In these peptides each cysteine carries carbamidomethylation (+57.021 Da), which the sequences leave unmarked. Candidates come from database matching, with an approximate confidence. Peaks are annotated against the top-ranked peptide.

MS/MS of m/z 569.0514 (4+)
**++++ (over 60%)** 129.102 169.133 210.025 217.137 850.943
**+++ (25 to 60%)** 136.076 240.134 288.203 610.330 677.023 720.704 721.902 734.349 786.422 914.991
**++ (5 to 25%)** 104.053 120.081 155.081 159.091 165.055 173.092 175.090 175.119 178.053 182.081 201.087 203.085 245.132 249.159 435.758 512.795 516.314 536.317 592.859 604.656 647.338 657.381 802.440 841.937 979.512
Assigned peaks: 175.119 = y1 +R, 802.440 = y7, 536.317 = y9^2+ +LR, 592.859 = y10^2+ +L, 657.381 = y11^2+ +E, 721.902 = y12^2+ +E, 786.422 = y13^2+ +E, 850.943 = y14^2+ +E, 914.991 = y15^2+ +K, 610.330 = y15^3+, 979.512 = y16^2+ +E, 677.023 = y17^3+ +A, 720.704 = y18^3+ +M, 245.132 = b2 +IM, 841.937 = y14-H2O^2+, 217.137 = a2, 173.092 = internal AE-CO, 175.090 = internal MA-CO, 201.087 = internal AE, 203.085 = internal MA, 104.053 = imm M
Assignment: IMAEKEEEELLRPVTTTQR
Match probability: 99%
Next best: none in contention
Mods: none | Theoretical neutral mass: 2272.1733 Da | Error: +1.4 ppm | Share of listed intensity explained: 49% | Bonds covered: 12 of 18 | Protein's organism: Mus musculus | Order not shown by the fragments: L11-R12, P13-Q18

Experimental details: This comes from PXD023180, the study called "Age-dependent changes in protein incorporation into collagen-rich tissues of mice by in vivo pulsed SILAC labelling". The sample was taken from Mus musculus. Male mice were fed a heavy-lysine SILAC diet for 3-week pulses at different ages (weaning to 7 weeks, with or without a 3-week light chase; 12–15 weeks; 42–45 weeks). The study measured new protein incorporation into cartilage, bone, skin and plasma to follow proteome turnover during skeletal growth and ageing. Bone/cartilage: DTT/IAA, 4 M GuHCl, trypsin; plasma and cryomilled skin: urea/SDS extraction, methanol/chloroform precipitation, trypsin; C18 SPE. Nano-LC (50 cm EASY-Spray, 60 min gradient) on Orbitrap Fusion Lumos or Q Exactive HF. Conditions of this sample: treatment: pulsed SILAC heavy lysine diet. Peptides were generated by digestion with trypsin. The method of fragmentation was HCD.